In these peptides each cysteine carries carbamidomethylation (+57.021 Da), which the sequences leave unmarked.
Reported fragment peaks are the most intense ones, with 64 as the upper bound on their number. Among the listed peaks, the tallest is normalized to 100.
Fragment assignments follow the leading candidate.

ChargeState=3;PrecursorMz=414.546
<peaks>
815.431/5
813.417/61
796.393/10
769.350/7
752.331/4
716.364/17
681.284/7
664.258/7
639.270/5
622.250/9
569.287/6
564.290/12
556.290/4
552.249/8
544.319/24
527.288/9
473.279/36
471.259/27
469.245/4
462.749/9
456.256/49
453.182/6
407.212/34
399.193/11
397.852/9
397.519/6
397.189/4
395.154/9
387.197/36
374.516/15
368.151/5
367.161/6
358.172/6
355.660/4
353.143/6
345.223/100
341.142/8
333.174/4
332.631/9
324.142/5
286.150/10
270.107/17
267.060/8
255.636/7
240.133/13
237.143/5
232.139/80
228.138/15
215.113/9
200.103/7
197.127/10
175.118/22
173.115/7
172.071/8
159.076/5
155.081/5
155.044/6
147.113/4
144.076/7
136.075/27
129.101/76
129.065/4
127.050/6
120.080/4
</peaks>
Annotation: 144.08 = a2 | 155.04 = b2-NH3 | 155.08 = PG internal | 172.07 = b2 | 173.12 = y3^2 | 175.12 = y1 | 200.10 = AQ internal | 215.11 = y2-NH3 | 232.14 = y2 | 237.14 = y4^2 | 270.11 = PGD internal | 341.14 = b7-NH3^2 | 345.22 = y3 | 407.21 = y8^2 | 456.26 = y4-NH3 | 462.75 = y9-NH3^2 | 471.26 = y9^2 | 473.28 = y4 | 527.29 = y5-NH3 | 544.32 = y5 | 564.29 = y11^2 | 681.28 = b7-NH3 | 716.36 = y7 | 769.35 = b8 | 796.39 = y8-NH3 | 813.42 = y8
Top hit: NGEKPGDAQIGR (99%)
Modified residues: none; Elemental formula: C50H84N18O19; Theoretical neutral mass: 1240.6160 Da; Explained intensity: 60%; Backbone bonds with an ion: 10 of 11; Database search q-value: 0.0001; Protein match: Eukaryotic translation initiation factor 3 subunit F (eif-3.F, Q18967); Residues: 231-242; Observed mass: 1240.616 Da

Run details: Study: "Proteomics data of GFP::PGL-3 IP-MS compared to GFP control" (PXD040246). The sample was prepared from Caenorhabditis elegans. Recorded for this sample: material: embryos; treatment: heat stress (26 °C); extract: GFP-Trap immunoprecipitation. Proteins were cut into peptides with trypsin. Instrument: Orbitrap Exploris 480; fragmentation: HCD.